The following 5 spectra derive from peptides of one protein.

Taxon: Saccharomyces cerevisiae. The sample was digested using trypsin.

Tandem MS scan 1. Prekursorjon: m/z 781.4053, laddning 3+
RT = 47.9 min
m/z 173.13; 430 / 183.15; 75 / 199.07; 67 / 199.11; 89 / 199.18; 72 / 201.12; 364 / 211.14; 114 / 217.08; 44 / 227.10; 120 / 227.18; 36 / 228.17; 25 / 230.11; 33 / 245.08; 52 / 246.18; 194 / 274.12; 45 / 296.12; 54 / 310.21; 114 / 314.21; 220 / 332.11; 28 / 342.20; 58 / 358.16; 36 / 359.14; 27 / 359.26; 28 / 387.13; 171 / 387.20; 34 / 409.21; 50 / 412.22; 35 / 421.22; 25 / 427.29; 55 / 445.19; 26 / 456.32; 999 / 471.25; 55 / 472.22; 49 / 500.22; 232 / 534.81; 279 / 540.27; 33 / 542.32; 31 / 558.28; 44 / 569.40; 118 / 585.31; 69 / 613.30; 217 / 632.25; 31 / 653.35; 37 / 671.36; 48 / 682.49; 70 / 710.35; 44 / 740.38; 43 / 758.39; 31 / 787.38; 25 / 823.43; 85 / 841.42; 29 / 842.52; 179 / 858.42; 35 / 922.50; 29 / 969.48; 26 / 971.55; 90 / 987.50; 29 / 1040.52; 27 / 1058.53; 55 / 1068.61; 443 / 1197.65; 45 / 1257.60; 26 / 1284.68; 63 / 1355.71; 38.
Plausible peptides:
1) TVLIDESTQASEPEC(cam)LIPIVK (strong, 90%)
Peak annotations: 246.18 = y2, 359.26 = y3, 456.32 = y4, 569.40 = y5, 682.49 = y6, 842.52 = y7, 971.55 = y8, 1068.61 = y9, 534.81 = y9++, 1197.65 = y10, 1284.68 = y11, 1355.71 = y12, 201.12 = b2, 314.21 = b3, 427.29 = b4, 542.32 = b5, 671.36 = b6, 758.39 = b7, 987.50 = b9, 1058.53 = b10, 228.17 = y2-H2O, 653.35 = b6-H2O, 740.38 = b7-H2O, 841.42 = b8-H2O, 969.48 = b9-H2O, 1040.52 = b10-H2O, 1257.60 = b12-NH3, 173.13 = a2, 183.15 = internal IP-CO, 199.07 = internal ES-H2O, 199.11 = internal EP-CO, 199.18 = internal LI-CO, 211.14 = internal IP, 217.08 = internal ES, 227.10 = internal EP, 227.18 = internal LI, 230.11 = internal TQ, 245.08 = internal DE, 274.12 = internal C(cam)L, 310.21 = internal PIV, 332.11 = internal DES, 342.20 = internal LID, 358.16 = internal IDE, 387.13 = internal PEC(cam), 387.20 = internal C(cam)LI, 445.19 = internal IDES, 471.25 = internal LIDE, 500.22 = internal PEC(cam)L, 613.30 = internal PEC(cam)LI

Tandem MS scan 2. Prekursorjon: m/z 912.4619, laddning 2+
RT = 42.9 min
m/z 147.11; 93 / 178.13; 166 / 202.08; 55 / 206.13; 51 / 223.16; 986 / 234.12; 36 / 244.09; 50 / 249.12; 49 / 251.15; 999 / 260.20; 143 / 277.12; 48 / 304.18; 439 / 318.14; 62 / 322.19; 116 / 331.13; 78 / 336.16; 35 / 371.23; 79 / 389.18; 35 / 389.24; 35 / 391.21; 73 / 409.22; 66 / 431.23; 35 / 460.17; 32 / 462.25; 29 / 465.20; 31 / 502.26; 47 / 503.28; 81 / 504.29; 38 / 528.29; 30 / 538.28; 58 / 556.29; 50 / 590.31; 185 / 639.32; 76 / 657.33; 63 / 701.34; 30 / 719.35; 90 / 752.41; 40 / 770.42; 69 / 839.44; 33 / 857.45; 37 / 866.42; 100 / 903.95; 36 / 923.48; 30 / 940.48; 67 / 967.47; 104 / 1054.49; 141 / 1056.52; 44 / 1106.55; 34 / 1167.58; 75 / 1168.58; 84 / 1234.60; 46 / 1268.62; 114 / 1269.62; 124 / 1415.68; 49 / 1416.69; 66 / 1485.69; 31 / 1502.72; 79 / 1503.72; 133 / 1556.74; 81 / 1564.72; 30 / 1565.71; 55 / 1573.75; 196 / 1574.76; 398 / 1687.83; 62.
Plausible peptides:
1) HLASFTLSTFESNELK (very strong, 99%)
Peak annotations: 147.11 = y1, 260.20 = y2, 389.24 = y3, 503.28 = y4, 590.31 = y5, 719.35 = y6, 866.42 = y7, 967.47 = y8, 1054.49 = y9, 1167.58 = y10, 1268.62 = y11, 1502.72 = y13, 1573.75 = y14, 251.15 = b2, 322.19 = b3, 409.22 = b4, 556.29 = b5, 657.33 = b6, 770.42 = b7, 857.45 = b8, 1234.60 = b11, 1564.72 = b14, 371.23 = y3-H2O, 701.34 = y6-H2O, 1485.69 = y13-NH3, 1556.74 = y14-NH3, 304.18 = b3-H2O, 391.21 = b4-H2O, 538.28 = b5-H2O, 639.32 = b6-H2O, 752.41 = b7-H2O, 839.44 = b8-H2O, 940.48 = b9-H2O, 223.16 = a2, 528.29 = a5, 903.95 = parent-NH3++, 202.08 = internal SN, 244.09 = internal NE, 249.12 = internal FT, 277.12 = internal FE, 318.14 = internal SFT-H2O, 331.13 = internal ESN, 336.16 = internal SFT, 460.17 = internal ESNE, 1168.58 = y10 13C, 1269.62 = y11 13C, 1503.72 = y13 13C, 1565.71 = b14 13C

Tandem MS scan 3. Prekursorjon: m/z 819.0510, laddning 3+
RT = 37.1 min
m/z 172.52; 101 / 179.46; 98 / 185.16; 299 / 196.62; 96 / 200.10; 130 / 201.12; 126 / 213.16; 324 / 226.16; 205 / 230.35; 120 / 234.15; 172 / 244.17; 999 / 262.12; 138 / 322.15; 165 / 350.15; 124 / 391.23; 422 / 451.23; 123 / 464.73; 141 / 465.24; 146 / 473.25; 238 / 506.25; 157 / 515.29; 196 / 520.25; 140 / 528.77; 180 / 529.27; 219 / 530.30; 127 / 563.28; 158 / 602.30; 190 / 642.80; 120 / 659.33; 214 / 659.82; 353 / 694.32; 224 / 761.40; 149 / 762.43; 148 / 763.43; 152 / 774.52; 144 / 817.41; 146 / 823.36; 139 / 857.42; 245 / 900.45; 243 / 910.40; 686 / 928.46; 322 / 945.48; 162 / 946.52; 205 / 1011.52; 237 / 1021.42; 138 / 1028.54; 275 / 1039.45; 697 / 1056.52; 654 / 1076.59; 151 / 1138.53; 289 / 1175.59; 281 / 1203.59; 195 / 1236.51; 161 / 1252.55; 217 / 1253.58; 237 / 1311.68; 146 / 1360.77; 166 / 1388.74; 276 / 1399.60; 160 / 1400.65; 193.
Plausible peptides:
1) KTERPMNAQFNVESEMGDFPK (very strong, 99%)
Peak annotations: 244.17 = y2, 391.23 = y3, 506.25 = y4, 563.28 = y5, 694.32 = y6, 823.36 = y7, 910.40 = y8, 1039.45 = y9, 1138.53 = y10, 1252.55 = y11, 1399.60 = y12, 515.29 = b4, 857.42 = b7, 928.46 = b8, 464.73 = b8++, 1056.52 = b9, 528.77 = b9++, 1203.59 = b10, 602.30 = b10++, 659.33 = b11++, 226.16 = y2-H2O, 1021.42 = y9-H2O, 520.25 = b9-NH3++, 1028.54 = a9, 1175.59 = a10, 200.10 = internal AQ, 262.12 = internal FN, 465.24 = b8++ 13C, 529.27 = b9++ 13C

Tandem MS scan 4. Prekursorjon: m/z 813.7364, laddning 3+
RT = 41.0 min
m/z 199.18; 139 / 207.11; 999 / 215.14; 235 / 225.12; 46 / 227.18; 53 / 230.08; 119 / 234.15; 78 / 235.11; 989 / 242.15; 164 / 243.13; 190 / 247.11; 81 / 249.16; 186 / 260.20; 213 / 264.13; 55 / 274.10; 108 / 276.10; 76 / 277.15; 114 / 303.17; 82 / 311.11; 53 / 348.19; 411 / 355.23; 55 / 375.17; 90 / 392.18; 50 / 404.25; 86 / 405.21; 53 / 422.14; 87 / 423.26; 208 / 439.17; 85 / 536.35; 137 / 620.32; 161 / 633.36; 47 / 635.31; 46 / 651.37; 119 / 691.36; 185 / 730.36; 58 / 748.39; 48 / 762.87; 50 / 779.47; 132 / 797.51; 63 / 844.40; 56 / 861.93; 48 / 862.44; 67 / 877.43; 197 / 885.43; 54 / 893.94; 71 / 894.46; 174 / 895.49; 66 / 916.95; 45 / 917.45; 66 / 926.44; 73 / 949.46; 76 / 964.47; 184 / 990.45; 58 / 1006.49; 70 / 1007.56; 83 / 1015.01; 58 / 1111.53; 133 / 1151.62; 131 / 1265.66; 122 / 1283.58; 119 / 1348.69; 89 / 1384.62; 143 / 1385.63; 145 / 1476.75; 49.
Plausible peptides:
1) AYILQYM(ox)QM(ox)NGSLDKDLYIK (very strong, 99%)
Peak annotations: 260.20 = y2, 423.26 = y3, 536.35 = y4, 651.37 = y5, 779.47 = y6, 1151.62 = y10, 1265.66 = y11, 844.40 = y14++, 235.11 = b2, 348.19 = b3, 633.36 = y5-H2O, 207.11 = a2, 199.18 = internal IL-CO, 227.18 = internal IL, 242.15 = internal LQ, 249.16 = internal YI-CO, 276.10 = internal M(ox)Q, 277.15 = internal YI, 311.11 = internal YM(ox), 355.23 = internal ILQ, 392.18 = internal DLY, 405.21 = internal LQY, 439.17 = internal QYM(ox)

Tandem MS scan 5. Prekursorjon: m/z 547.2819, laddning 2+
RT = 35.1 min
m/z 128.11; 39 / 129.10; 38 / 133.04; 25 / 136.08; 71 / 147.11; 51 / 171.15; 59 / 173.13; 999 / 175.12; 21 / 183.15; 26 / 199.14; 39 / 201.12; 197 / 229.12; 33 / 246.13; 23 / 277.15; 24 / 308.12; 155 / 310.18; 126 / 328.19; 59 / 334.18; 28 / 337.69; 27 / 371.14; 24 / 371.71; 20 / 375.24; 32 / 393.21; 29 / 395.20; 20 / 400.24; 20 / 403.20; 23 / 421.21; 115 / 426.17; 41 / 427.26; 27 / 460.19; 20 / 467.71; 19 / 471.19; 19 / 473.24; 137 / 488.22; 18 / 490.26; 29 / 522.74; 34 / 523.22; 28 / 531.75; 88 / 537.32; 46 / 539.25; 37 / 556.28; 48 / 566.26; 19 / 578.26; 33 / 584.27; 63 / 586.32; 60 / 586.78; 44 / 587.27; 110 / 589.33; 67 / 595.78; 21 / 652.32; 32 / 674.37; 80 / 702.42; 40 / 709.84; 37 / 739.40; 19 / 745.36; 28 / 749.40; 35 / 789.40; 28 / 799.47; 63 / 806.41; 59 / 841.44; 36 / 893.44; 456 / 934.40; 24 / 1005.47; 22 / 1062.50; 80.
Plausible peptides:
1) SISGYLYYK (very strong, 99%)
Peak annotations: 147.11 = y1, 310.18 = y2, 473.24 = y3, 586.32 = y4, 806.41 = y6, 893.44 = y7, 201.12 = b2, 129.10 = y1-H2O, 173.13 = a2, 277.15 = internal YL, 308.12 = internal SGY, 334.18 = internal GYL, 421.21 = internal ISGY, 136.08 = imm. Y

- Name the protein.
  ATP-dependent helicase NAM7 (NAM7, P30771).

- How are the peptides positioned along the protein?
  HLASFTLSTFESNELK (277-292), SISGYLYYK (374-382), TVLIDESTQASEPECLIPIVK (568-588), AYILQYMQMNGSLDKDLYIK (737-756), KTERPMNAQFNVESEMGDFPK (856-876).

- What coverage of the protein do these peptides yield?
  They account for 87 of the protein's 971 residues (9%).